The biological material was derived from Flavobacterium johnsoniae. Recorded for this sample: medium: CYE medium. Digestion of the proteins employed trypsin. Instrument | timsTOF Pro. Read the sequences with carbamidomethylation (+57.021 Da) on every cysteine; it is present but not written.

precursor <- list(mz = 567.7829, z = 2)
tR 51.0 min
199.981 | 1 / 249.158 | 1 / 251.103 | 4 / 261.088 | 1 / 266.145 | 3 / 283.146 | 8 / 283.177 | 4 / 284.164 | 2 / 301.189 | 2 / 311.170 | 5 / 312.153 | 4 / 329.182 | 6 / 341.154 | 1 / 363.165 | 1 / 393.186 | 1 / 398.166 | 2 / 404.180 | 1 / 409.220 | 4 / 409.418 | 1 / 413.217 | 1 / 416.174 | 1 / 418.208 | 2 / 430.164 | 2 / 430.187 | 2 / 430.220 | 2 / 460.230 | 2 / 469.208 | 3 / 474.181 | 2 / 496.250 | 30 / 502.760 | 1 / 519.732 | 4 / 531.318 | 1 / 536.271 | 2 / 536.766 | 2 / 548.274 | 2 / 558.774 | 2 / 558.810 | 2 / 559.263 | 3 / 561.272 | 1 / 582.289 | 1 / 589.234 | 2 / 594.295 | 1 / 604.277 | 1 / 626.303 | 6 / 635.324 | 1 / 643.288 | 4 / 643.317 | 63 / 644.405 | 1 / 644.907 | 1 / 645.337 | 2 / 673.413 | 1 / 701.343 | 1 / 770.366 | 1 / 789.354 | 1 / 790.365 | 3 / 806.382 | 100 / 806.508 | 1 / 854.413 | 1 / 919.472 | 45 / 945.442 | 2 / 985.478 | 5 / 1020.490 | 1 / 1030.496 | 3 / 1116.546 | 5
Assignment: NTLYFSYAR
Posterior probability: 99%
Modifications: none
Theoretical neutral mass: 1133.5506 Da
Bond coverage: 5 of 8
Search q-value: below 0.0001
Precursor neutral mass: 1133.551 Da
Order not shown by the fragments: N1-T2, Y7-R9
Labelled peaks: internal-SY at 251.103; a3 at 301.189; b3-H2O at 311.170; b3-NH3 at 312.153; b3 at 329.182; y3 at 409.220; y7++ at 460.230; internal-FSYA at 469.208; y4 at 496.250; parent-H2O++ at 558.774; parent-NH3++ at 559.263; y5 at 643.317; y6-NH3 at 789.354; y6 at 806.382; y7 at 919.472